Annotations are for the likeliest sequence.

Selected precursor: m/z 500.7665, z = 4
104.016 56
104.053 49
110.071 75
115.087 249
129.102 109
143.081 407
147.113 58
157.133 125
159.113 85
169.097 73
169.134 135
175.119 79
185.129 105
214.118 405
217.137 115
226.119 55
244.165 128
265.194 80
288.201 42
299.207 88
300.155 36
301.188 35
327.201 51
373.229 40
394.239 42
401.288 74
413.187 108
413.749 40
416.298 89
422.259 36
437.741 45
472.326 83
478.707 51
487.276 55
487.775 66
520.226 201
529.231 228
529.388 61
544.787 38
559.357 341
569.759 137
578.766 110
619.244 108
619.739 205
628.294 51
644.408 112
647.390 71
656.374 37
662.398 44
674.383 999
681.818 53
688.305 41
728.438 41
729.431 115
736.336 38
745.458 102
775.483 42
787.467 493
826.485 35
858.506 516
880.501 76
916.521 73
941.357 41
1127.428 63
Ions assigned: 147.113 is y1, 416.298 is y3, 265.194 is y4(2+), 644.408 is y5, 745.458 is y6, 373.229 is y6(2+), 688.305 is b5, 413.187 is b6(2+), 478.707 is b7(2+), 529.231 is b8(2+), 578.766 is b9(2+), 628.294 is b10(2+), 736.336 is b12(2+), 129.102 is y1-H2O, 520.226 is b8-H2O(2+), 569.759 is b9-H2O(2+), 104.053 is imm M, 110.071 is imm H
Likeliest peptide: RVC(pam)EEHMTVVTDLLRK (confidence 70%); other (confidence 30%)

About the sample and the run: In terms of species, the sample is from Akkermansia muciniphila ATCC BAA-835. Sample details: strain: MucT (ATCC BAA-835); material: cells; medium: basal medium; treatment: vehicle control; time: 12 h. The proteins had been digested by trypsin. Mass spectrometer: Orbitrap Exploris 480. Fragmentation method: HCD.